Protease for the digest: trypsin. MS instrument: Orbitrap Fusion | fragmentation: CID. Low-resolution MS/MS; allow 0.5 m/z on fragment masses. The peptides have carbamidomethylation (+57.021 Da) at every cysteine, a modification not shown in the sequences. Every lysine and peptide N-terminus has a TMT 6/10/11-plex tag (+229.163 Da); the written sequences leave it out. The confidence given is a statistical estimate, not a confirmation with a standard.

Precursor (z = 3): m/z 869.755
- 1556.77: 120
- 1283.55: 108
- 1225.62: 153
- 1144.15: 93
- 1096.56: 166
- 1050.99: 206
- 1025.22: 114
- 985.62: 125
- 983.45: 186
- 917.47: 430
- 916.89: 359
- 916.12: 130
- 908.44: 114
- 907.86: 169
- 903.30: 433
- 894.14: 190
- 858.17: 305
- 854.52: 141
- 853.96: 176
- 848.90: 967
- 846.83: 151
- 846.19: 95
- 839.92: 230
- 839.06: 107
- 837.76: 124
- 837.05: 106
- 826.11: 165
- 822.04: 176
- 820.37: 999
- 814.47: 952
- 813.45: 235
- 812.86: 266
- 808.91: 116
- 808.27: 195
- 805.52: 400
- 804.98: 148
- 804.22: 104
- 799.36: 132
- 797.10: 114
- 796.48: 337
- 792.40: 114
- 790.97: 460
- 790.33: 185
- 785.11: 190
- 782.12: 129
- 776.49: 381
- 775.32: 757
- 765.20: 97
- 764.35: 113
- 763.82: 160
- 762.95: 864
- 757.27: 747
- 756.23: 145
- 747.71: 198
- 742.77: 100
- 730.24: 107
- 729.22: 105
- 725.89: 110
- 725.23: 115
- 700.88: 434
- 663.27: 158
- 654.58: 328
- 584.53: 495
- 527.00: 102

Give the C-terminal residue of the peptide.
Methionine, symbol M.

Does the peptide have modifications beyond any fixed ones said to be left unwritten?
Modifications to report: none.

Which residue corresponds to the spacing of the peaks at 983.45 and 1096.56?
The interval measures 113.11 and matches leucine or isoleucine (L/I), residue mass 113.08.

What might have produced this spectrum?
1) SLEANNGHDGTWIAHPGLADTAM - 99%

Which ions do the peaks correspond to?
775.32,y8
983.45,y10
1096.56,y11
846.83,y16^2
1025.22,y20^2
527.00,b8^2
584.53,b9^2
756.23,b12^2
812.86,b13^2
848.90,b14^2
916.89,b15^2
1050.99,b18^2
700.88,b18^3
762.95,b20^3
796.48,b21^3
820.37,b22^3
663.27,b11^2 or b17^3
776.49,y8+i

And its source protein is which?
Malate synthase A (aceB, P08997), residues 354 to 376.

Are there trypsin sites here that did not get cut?
Zero missed sites.

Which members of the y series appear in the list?
y8, y10, y11, y16 and y20.

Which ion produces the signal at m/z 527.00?
The peak at m/z 527.00 comes from b8^2, that is, the first 8 residues (SLEANNGH), charge 2+.